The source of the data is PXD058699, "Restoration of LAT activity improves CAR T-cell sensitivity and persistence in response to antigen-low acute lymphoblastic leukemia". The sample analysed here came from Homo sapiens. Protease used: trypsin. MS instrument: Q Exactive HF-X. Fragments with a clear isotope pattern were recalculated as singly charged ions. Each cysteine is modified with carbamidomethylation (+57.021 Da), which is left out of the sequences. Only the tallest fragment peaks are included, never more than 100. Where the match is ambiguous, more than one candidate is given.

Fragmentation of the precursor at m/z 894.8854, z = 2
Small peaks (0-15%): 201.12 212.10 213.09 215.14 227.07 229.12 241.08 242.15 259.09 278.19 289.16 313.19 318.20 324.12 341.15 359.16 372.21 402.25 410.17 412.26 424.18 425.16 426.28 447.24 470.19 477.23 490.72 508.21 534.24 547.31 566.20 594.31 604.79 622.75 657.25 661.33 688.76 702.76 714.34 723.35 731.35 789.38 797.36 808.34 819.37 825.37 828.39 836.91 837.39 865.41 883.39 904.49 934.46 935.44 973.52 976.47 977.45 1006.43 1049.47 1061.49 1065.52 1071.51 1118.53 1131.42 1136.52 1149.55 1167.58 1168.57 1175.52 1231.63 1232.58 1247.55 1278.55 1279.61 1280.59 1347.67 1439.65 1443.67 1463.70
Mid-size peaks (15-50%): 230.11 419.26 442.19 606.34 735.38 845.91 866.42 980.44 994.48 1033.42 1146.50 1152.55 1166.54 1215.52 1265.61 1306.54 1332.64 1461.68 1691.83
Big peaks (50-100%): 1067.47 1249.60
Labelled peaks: 212.10 b2-H2O, 213.09 b2-NH3, 230.11 b2, 289.16 y2, 341.15 b3-H2O, 359.16 b3, 402.25 y3, 442.19 b4-H3PO4, 606.34 y5, 731.35 y13-H3PO4^2, 735.38 y6, 825.37 b8-H3PO4, 866.42 y7, 976.47 y8-H2O, 977.45 y8-NH3, 994.48 y8, 1065.52 y9, 1152.55 y10, 1232.58 y11-NH3, 1249.60 y11, 1332.64 y12-H3PO4, 1461.68 y13-H3PO4
Hits: {"TQET(+79.97)PSAQMEGFLNR": 0.99}
PTMs: phosphorylation on T4
Calculated mass: 1787.7550 Da
Error: +0.7 ppm
Share of listed intensity explained: 38%
Cleavages seen: 11 of 14
Protein: Spectrin beta chain, non-erythrocytic 1 (SPTBN1, Q01082)
Position in protein: 2192-2206
Organism: Homo sapiens
Order not shown by the fragments: T1-Q2, G11-F12, N14-R15